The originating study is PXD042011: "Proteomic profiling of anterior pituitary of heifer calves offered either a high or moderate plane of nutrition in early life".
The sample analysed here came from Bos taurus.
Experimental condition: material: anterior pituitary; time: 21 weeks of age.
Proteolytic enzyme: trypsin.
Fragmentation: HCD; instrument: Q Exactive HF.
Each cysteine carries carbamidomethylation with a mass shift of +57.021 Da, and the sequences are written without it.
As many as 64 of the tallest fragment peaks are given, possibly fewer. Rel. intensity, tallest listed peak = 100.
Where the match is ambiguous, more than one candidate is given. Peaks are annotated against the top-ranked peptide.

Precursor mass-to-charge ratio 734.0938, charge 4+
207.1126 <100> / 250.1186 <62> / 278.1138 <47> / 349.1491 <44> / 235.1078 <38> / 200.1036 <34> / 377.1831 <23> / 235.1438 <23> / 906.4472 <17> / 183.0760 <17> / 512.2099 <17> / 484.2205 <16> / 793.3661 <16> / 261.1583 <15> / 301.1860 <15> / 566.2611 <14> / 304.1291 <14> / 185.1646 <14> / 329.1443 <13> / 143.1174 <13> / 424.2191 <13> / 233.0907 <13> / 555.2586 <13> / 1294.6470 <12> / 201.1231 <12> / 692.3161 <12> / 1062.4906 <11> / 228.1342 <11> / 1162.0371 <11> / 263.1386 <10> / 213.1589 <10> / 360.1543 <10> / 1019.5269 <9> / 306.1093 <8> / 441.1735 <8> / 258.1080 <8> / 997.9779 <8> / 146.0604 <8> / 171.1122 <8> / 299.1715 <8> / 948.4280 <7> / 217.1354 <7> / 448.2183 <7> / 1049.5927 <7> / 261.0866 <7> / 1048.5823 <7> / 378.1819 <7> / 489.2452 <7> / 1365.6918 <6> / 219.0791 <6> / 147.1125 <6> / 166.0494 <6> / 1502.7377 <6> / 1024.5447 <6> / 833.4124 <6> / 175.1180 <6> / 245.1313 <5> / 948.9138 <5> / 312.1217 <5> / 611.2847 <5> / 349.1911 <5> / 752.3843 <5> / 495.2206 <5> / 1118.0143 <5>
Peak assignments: {"147.1125": "y1", "261.1583": "y2", "424.2191": "y3", "555.2586": "y4", "692.3161": "y5", "793.3661": "y6", "906.4472": "y7", "1019.5269": "y8", "1294.6470": "y10", "1365.6918": "y11", "1502.7377": "y12", "833.4124": "y13²⁺", "948.4280": "y15²⁺", "997.9779": "y16²⁺", "1062.4906": "y17²⁺", "1162.0371": "y19²⁺", "235.1078": "b2", "349.1491": "b3", "512.2099": "b4", "611.2847": "b5", "1118.0143": "y18-NH3²⁺", "948.9138": "b16-H2O²⁺", "207.1126": "a2", "484.2205": "a4", "143.1174": "VA-CO internal", "171.1122": "VA internal", "200.1036": "AQ internal", "235.1438": "YV-CO internal", "250.1186": "YN-CO internal", "258.1080": "QE internal", "263.1386": "YV internal", "278.1138": "YN internal", "299.1715": "VAQ internal", "329.1443": "AQE internal", "377.1831": "NYV internal", "441.1735": "YNY internal", "448.2183": "NYVA internal"}
Match: AYNYVAQEVDDYHAFQILTHMYNK
Probability correct: 99%
Error: -1.0 ppm; Cleavages seen: 19 of 23; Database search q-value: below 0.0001